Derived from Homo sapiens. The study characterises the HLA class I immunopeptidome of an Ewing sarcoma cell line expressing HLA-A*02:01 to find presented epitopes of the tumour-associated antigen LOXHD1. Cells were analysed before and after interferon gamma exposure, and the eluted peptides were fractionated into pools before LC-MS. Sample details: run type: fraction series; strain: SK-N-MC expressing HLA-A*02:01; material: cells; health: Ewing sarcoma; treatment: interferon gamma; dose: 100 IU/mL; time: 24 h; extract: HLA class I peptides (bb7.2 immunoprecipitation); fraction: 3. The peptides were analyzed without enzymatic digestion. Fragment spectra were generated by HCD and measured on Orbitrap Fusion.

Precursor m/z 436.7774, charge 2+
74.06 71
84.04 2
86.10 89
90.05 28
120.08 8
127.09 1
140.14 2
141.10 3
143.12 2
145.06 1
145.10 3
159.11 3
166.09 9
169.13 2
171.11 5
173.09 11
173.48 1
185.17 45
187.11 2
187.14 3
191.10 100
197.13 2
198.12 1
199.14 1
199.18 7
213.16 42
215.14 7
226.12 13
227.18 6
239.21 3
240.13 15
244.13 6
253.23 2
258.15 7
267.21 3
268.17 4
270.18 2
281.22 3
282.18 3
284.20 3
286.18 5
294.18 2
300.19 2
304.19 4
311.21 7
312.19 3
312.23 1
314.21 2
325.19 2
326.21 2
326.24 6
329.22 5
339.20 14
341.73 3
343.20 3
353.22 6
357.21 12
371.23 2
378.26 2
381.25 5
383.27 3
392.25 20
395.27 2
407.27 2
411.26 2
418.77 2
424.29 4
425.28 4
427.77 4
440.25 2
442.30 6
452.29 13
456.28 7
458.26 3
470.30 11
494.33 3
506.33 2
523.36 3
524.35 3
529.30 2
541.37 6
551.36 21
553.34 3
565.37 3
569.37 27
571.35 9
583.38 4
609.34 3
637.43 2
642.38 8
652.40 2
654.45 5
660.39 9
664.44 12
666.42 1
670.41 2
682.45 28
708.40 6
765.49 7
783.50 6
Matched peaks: 74.06 imm(T); 86.10 imm(L/I); 90.05 y1; 143.12 LG-28 internal; 145.06 GS internal; 159.11 SV-28 internal; 171.11 LG internal; 173.09 y2-18; 185.17 a2; 187.11 SV internal; 187.14 IT-28 internal; 191.10 y2; 197.13 IT-18 internal; 199.18 LL-28 internal; 213.16 b2; 215.14 IT internal; 226.12 GSV-18 internal; 227.18 LL internal; 240.13 LGS-18 internal; 244.13 GSV internal; 258.15 LGS internal; 282.18 SVI-18 internal; 284.20 LLG internal; 286.18 y3-18; 300.19 SVI internal; 304.19 y3; 314.21 VIT internal; 326.24 b3; 357.21 LGSV internal; 371.23 LLGS internal; 383.27 b4; 427.77 p-18^2; 442.30 a5; 452.29 b5-18; 470.30 b5; 529.30 y6-18; 541.37 a6; 551.36 b6-18; 569.37 b6; 642.38 y7-18; 654.45 a7; 660.39 y7; 664.44 b7-18; 682.45 b7; 765.49 b8-18; 783.50 b8
Hits:
#1 VLLGSVITA, 0.99
Monoisotopic mass: 871.5379 Da; Mass error: +2.7 ppm; Share of listed intensity explained: 77%; Bond coverage: 7 of 8; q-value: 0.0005; Protein match: ATP-binding cassette sub-family C member 4 (ABCC4, O15439); Measured neutral mass: 871.540 Da; Order not fixed by the main ion series: V1-L2